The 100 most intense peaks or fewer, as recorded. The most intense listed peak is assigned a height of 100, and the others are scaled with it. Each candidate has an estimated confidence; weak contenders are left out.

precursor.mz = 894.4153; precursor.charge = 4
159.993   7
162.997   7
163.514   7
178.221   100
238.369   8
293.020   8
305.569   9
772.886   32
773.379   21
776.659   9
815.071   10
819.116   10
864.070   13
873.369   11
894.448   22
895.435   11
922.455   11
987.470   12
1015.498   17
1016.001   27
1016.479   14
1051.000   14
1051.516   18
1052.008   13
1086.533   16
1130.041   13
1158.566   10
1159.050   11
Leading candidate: EPTSSEQGGLEGSGSAAGEGK(gg)PALSEEERQEQTK, 60%
Peak identities:
ion	m/z
y13²⁺	772.89
y17²⁺ 13C	1016.00
y17²⁺	1015.50
y19²⁺	1086.53
y18²⁺	1051.00
y20²⁺	1130.04
y15²⁺	922.46
b9	873.37
y21²⁺	1158.57

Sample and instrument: The sample originates from Homo sapiens. Recorded for this sample: strain: HEK293T; material: cells; genotype: mysterin RZ finger mutant (H4509A) overexpression; extract: K-ε-GG ubiquitin remnant peptide enrichment. The protein sample was treated with trypsin for digestion. Measured on Orbitrap Fusion Lumos (HCD).